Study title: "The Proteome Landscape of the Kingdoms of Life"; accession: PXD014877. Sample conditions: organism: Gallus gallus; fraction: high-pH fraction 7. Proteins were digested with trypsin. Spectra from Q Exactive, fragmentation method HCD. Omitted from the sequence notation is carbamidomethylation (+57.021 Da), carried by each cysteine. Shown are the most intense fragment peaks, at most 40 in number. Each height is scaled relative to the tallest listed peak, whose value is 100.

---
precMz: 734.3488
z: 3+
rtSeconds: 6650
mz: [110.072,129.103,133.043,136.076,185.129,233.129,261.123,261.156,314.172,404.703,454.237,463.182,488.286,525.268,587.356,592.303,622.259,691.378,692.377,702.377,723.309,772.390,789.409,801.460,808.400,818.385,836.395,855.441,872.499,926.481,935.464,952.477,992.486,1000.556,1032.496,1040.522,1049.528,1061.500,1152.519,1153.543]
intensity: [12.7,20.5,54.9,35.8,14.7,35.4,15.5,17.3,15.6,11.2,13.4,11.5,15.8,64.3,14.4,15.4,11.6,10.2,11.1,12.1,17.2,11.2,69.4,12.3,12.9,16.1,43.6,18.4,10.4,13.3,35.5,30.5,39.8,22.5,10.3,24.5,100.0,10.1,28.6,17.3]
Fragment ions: {"110.072": "imm H", "129.103": "y1-H2O", "133.043": "imm C(cam)", "136.076": "imm Y", "233.129": "int(PY-CO)", "261.123": "int(PY)", "261.156": "y2", "463.182": "int(PYSD)", "488.286": "y4", "525.268": "y9++", "587.356": "y5", "622.259": "b5", "702.377": "y6", "723.309": "b6", "772.390": "y7-NH3", "789.409": "y7", "808.400": "a7", "818.385": "b7-H2O", "836.395": "b7", "935.464": "b8", "952.477": "y8", "992.486": "b9", "1032.496": "y9-NH3", "1049.528": "y9", "1152.519": "b10"}
Ranked matches:
1. YGTHYTLVGCPYSDVNLNK (confidence 0.99)
Modified residues: only the fixed ones | Chemical formula: C98H145N25O31S | Monoisotopic mass: 2200.0259 Da | Share of listed intensity explained: 77% | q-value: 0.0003 | Source protein: L3MBTL histone methyl-lysine binding protein 4 (L3MBTL4, A0A8V0YNJ3) | Residues: 535-553 | Taxon: Gallus gallus | Precursor neutral mass: 2200.025 Da